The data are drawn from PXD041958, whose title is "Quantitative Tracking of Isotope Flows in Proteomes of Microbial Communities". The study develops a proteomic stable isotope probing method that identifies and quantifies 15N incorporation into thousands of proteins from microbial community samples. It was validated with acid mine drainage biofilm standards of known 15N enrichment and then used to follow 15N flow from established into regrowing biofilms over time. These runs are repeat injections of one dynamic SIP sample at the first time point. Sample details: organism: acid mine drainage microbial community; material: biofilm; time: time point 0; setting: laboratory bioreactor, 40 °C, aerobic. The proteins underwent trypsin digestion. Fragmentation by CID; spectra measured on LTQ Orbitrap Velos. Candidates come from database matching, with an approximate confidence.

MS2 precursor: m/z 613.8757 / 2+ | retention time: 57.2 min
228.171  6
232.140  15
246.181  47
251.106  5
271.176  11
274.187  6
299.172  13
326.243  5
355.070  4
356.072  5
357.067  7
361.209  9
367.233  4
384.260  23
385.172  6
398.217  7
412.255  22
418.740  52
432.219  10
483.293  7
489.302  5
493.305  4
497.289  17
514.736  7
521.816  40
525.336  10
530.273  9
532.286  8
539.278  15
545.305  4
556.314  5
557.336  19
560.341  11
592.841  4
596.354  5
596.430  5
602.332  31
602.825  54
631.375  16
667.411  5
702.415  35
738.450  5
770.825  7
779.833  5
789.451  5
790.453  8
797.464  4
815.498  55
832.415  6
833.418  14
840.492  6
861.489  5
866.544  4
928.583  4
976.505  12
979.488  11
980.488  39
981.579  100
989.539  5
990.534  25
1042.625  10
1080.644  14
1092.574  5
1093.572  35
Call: IAGGIIAAAKDVK
Est. probability: 0.99
Modifications: none; Precursor error: -2.1 ppm; Matched intensity: 49%; Bonds covered: 12 of 12; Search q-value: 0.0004
Fragment annotation:
  228.171 y2-18
  246.181 y2
  271.176 a4
  299.172 b4
  361.209 y3
  384.260 a5
  412.255 b5
  489.302 y4
  493.305 y10^2
  521.816 y11^2
  525.336 b6
  557.336 y12^2
  560.341 y5
  631.375 y6
  667.411 b8
  702.415 y7
  738.450 b9
  815.498 y8
  866.544 b10
  928.583 y9
  981.579 b11
  1042.625 y11
  1080.644 b12